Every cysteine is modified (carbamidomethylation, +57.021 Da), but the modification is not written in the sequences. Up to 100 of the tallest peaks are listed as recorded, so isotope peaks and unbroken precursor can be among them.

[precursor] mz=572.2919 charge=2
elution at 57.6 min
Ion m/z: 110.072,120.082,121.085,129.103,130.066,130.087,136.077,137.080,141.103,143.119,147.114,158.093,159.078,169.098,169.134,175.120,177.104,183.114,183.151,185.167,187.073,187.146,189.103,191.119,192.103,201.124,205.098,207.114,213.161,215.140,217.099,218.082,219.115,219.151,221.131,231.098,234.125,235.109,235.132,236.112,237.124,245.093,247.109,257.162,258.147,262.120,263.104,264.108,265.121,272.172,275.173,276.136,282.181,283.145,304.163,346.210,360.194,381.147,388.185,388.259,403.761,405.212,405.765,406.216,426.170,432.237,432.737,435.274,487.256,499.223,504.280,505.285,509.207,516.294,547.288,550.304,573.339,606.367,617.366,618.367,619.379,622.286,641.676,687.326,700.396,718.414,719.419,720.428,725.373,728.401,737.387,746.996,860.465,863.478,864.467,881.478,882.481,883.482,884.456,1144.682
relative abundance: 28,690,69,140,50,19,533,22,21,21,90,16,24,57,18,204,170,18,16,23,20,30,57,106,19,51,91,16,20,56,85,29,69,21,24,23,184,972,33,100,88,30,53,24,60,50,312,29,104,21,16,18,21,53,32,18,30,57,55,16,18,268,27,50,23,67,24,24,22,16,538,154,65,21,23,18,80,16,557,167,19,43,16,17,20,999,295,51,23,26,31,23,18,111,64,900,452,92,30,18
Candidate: N(deam)FYTLVTER, probability 0.99
Modifications: deamidation on N1; Precursor mass error: +7.4 ppm; Matched intensity: 77%; Cleavages seen: 7 of 8; Neutral mass: 1142.569 Da; Stretches of unproven order: N1-F2
Interpreted peaks: 120.082 [F immonium] | 121.085 [F immonium isotope] | 136.077 [Y immonium] | 137.080 [Y immonium isotope] | 158.093 [y1-NH3] | 175.120 [y1] | 183.114 [internal VT-H2O] | 185.167 [internal LV-CO] | 187.146 [internal TL-CO] | 201.124 [internal VT] | 213.161 [internal LV] | 215.140 [internal TL] | 231.098 [internal TE] | 235.109 [a2] | 236.112 [a2 isotope] | 237.124 [internal YT-CO] | 245.093 [b2-H2O] | 247.109 [internal YT-H2O] | 263.104 [b2] | 264.108 [b2 isotope] | 265.121 [internal YT] | 304.163 [y2] | 388.185 [y3-NH3] | 405.212 [y3] | 406.216 [y3 isotope] | 426.170 [b3] | 432.237 [y7-H2O^2] | 432.737 [y7-H2O^2 isotope] | 487.256 [y4-NH3] | 504.280 [y4] | 505.285 [y4 isotope] | 509.207 [b4-H2O] | 617.366 [y5] | 618.367 [y5 isotope] | 622.286 [b5-H2O] | 700.396 [y6-H2O] | 718.414 [y6] | 719.419 [y6 isotope] | 720.428 [y6 2nd isotope] | 881.478 [y7] | 882.481 [y7 isotope] | 883.482 [y7 2nd isotope]

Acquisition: The analysed material came from Homo sapiens. The proteins had been digested by trypsin. Peptides were fragmented with HCD.